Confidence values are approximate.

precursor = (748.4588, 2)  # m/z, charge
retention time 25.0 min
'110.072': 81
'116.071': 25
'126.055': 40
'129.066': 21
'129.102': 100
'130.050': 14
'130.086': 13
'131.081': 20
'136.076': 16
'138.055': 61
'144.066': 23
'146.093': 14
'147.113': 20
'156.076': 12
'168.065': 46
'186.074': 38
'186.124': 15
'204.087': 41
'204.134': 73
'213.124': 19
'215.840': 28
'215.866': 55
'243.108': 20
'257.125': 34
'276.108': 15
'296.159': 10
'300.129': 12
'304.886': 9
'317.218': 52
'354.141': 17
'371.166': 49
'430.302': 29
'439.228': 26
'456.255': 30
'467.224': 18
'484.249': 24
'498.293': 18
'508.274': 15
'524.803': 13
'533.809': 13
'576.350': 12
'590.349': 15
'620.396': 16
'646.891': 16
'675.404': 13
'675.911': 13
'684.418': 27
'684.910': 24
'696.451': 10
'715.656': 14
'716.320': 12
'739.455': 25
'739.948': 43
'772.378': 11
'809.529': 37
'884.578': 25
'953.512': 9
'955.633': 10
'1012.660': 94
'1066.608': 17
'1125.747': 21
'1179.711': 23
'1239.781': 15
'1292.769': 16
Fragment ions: y1 +K = 147.11 | y2 +G = 204.13 | y3 +L = 317.22 | y4 +L = 430.30 | y9 = 955.63 | y10 +G = 1012.66 | y11 +I = 1125.75 | y12 +N = 1239.78 | y12 2+ = 620.40 | y13 2+ +Q = 684.42 | b2 +AG = 129.07 | b3 +Q = 257.13 | b4 +N = 371.17 | b5 +I = 484.25 | b10 = 953.51 | b11 +I = 1066.61 | b11 2+ = 533.81 | b12 +L = 1179.71 | b12 2+ = 590.35 | b13 +L = 1292.77 | b13 2+ = 646.89 | b14 2+ +G = 675.40 | y1-H2O = 129.10 | y1-NH3 = 130.09 | y2-H2O = 186.12 | y13-NH3 2+ = 675.91 | b4-NH3 = 354.14 | b5-NH3 = 467.22 | b11-H2O 2+ = 524.80 | a5 = 456.26 | precursor-H2O 2+ = 739.46 | precursor-NH3 2+ = 739.95 | internal QN = 243.11 | internal GQN = 300.13
Candidate: AGQNIGAGRKILLGK (99%)
PTMs: none
Calculated monoisotopic mass: 1494.8994 Da
Neutral mass: 1494.903 Da
Order not shown by the fragments: A1-G2, A7-K10

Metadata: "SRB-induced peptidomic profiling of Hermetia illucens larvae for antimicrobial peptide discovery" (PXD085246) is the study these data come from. The biological source of the sample is Hermetia illucens. The sample: material: whole larvae; time: fifth-instar larvae, 24 h after challenge; treatment: untreated control; extract: 8 M urea lysate, ultrafiltration filtrate (peptides). The peptides were not produced by a protease digestion step. Acquisition: HCD on Q Exactive HF-X.